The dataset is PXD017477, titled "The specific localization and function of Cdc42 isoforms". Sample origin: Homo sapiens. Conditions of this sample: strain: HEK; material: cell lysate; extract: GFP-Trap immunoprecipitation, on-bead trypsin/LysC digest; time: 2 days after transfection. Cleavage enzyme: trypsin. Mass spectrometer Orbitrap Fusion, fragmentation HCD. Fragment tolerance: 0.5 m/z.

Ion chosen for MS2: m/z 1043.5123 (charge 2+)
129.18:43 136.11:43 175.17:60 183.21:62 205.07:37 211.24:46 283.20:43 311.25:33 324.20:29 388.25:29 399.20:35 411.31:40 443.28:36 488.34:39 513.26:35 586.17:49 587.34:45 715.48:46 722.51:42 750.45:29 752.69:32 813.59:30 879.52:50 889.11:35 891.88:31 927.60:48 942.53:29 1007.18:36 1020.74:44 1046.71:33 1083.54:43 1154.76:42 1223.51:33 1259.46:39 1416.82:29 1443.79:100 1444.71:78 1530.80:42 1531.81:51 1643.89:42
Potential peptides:
1) FYTEEFDFKEYVISIR (confidence 99%)
Chemical formula: C100H140N20O29 | Monoisotopic mass: 2085.0095 Da | Backbone bonds with an ion: 7 of 15 | Organism: Homo sapiens | Order taken from the database: F1-Y2, T3-E5, F6-D7, F8-K9, Y11-V12, I13-I15
Ions assigned: imm. Y (136.11), y1 (175.17), a2 (283.20), b2 (311.25), y4 (488.34), a4 (513.26), y6 (750.45), y7 (879.52), y9 (1154.76), y11 (1416.82)